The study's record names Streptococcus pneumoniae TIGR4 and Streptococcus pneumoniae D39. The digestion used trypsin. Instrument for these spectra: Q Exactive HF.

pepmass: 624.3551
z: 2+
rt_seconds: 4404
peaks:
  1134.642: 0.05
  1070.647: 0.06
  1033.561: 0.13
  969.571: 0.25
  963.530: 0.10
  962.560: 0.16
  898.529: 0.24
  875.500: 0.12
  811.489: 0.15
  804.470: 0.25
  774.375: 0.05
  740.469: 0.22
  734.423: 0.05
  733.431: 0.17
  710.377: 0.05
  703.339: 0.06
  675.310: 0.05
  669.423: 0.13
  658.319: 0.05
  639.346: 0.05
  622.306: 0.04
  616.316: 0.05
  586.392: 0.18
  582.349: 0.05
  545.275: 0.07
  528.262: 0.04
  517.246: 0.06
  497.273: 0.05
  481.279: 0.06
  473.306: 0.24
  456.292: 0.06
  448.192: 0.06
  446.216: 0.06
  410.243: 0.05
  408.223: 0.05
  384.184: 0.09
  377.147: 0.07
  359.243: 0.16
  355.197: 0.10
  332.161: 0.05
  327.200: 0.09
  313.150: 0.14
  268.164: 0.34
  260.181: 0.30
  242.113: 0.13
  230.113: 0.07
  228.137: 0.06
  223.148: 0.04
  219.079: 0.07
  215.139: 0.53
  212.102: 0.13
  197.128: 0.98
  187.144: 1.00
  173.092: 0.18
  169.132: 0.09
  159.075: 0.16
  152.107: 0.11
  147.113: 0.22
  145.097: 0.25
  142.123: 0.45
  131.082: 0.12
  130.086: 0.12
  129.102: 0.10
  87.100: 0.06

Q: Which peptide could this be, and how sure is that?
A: ITASAAM[Oxidation]LNVLK (99%)

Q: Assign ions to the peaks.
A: {"129.102": "y1-H2O", "130.086": "y1-NH3", "131.082": "internal AS-CO", "145.097": "internal TA-CO", "147.113": "y1", "159.075": "internal AS", "173.092": "internal TA", "187.144": "a2", "197.128": "b2-H2O", "212.102": "internal ASA-H2O", "215.139": "b2", "219.079": "internal AM[Oxidation]", "230.113": "internal ASA", "268.164": "b3-H2O", "327.200": "internal LNV", "332.161": "internal AM[Oxidation]L", "355.197": "b4-H2O", "377.147": "internal SAAM[Oxidation]", "473.306": "y4", "497.273": "b6-H2O", "586.392": "y5", "733.431": "y6", "740.469": "y7-CH4SO", "804.470": "y7", "875.500": "y8", "898.529": "y9-CH4SO", "969.571": "y10-CH4SO", "1033.561": "y10"}

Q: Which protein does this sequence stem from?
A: Pyruvate oxidase (spxB, Q54970, Streptococcus pneumoniae), residues 6 to 17.

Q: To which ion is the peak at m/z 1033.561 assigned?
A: m/z: 1033.561 | Ion: y10 | Description: the last 10 residues (ASAAMLNVLK), charge 1+

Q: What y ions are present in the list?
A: y1, y4, y5, y6, y7, y8 and y10.

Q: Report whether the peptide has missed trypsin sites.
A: No site was missed.